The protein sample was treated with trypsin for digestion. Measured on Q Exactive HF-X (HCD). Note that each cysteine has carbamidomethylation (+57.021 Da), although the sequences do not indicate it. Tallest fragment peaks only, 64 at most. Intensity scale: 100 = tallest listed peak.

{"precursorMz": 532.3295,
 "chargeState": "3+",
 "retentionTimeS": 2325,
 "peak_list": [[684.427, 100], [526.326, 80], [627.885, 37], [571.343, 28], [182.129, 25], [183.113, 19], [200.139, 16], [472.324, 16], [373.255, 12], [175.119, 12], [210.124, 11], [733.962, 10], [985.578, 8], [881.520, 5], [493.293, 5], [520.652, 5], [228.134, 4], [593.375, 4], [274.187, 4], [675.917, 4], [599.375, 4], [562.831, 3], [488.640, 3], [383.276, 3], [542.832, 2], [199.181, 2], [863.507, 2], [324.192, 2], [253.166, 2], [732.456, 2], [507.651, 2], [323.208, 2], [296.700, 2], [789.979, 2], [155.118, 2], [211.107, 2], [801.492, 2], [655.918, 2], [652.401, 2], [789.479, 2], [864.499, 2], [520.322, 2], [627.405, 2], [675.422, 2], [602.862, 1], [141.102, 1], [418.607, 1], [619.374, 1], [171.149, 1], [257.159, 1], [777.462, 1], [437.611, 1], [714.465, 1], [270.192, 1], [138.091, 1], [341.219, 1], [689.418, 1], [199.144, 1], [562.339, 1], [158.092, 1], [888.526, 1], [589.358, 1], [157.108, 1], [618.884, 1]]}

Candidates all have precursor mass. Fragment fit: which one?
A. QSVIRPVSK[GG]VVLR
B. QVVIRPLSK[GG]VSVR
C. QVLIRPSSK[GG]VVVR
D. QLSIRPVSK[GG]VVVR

C, that is, QVLIRPSSK[GG]VVVR. Totals of matched b and y ions: 2 for A, 5 for B, 16 for C and 9 for D.

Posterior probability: 99%
Fragment assignments: 175.12 = y1, 274.19 = y2, 373.26 = y3, 472.32 = y4, 714.47 = y5, 801.49 = y6, 888.53 = y7, 985.58 = y8, 493.29 = y8^2, 571.34 = y9^2, 627.89 = y10^2, 684.43 = y11^2, 733.96 = y12^2, 228.13 = b2, 341.22 = b3, 881.52 = b8, 157.11 = y1-H2O, 158.09 = y1-NH3, 257.16 = y2-NH3, 562.83 = y9-NH3^2, 618.88 = y10-H2O^2, 619.37 = y10-NH3^2, 675.42 = y11-H2O^2, 675.92 = y11-NH3^2, 210.12 = b2-H2O, 211.11 = b2-NH3, 323.21 = b3-H2O, 324.19 = b3-NH3, 593.38 = b5-NH3, 296.70 = b5-H2O^2, 777.46 = b7-NH3, 863.51 = b8-H2O, 864.50 = b8-NH3, 602.86 = b10-H2O^2, 652.40 = b11-H2O^2, 200.14 = a2, 526.33 = prec-H2O^3, 171.15 = internal-VV-CO, 199.14 = internal-VV, 270.19 = internal-IR, 383.28 = internal-LIR